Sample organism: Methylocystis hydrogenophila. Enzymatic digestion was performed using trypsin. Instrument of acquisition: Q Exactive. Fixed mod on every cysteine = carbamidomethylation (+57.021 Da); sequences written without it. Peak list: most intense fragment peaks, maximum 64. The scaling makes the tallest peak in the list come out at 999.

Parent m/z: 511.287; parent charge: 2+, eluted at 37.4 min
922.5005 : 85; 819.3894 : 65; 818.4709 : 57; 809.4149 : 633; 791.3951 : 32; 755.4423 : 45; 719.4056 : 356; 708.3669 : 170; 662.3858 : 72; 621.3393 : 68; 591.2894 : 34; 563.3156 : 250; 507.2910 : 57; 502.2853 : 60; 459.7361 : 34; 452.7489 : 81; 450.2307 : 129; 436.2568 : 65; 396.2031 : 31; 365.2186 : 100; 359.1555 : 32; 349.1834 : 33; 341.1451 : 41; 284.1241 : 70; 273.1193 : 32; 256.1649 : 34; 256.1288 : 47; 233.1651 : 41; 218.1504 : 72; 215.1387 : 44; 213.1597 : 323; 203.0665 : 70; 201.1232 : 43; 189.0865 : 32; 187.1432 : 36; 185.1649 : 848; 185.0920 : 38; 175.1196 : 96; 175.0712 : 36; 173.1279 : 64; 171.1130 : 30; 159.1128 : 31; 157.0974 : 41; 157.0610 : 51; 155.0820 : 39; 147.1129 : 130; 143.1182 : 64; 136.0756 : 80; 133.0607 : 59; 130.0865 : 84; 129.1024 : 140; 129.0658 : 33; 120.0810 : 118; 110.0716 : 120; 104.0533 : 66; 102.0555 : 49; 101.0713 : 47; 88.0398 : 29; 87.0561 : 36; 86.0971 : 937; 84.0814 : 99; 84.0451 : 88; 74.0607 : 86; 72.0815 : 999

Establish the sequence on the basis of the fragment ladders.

The neutral mass of the precursor (m/z 511.287, 2+) is 1020.559 Da.

y series read C-terminus first; origin at water plus a proton (19.018):
y1 147.1129: +128.0951 = K
y2 218.1504: +71.0375 = A
y3 365.2186: +147.0682 = F
y4 436.2568: +71.0382 = A
y5 507.2910: +71.0342 = A
y6 621.3393: +114.0483 = N
y7 708.3669: +87.0276 = S
y8 809.4149: +101.0480 = T
y9 922.5005: +113.0856 = L/I
Remaining mass between the last y ion and MH+: 99.07 = V

matched_peptide = VLTSNAAFAK; calculated_mass = 1020.560 Da. Note that the steps do not separate L from I.

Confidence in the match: very high, 99%
Peak assignments:
72.0815 → immonium V
74.0607 → immonium T
84.0814 → immonium K-NH3
86.0971 → immonium L/I
87.0561 → immonium N
120.0810 → immonium F
129.1024 → y1-H2O
130.0865 → y1-NH3
147.1129 → y1
185.1649 → a2
187.1432 → internal LT-CO
189.0865 → internal TS
201.1232 → y2-NH3
213.1597 → b2
215.1387 → internal LT
218.1504 → y2
273.1193 → internal SNA
365.2186 → y3
396.2031 → y8-H2O++
436.2568 → y4
452.7489 → y9-H2O++
502.2853 → precursor-H2O++
507.2910 → y5
621.3393 → y6
708.3669 → y7
809.4149 → y8
922.5005 → y9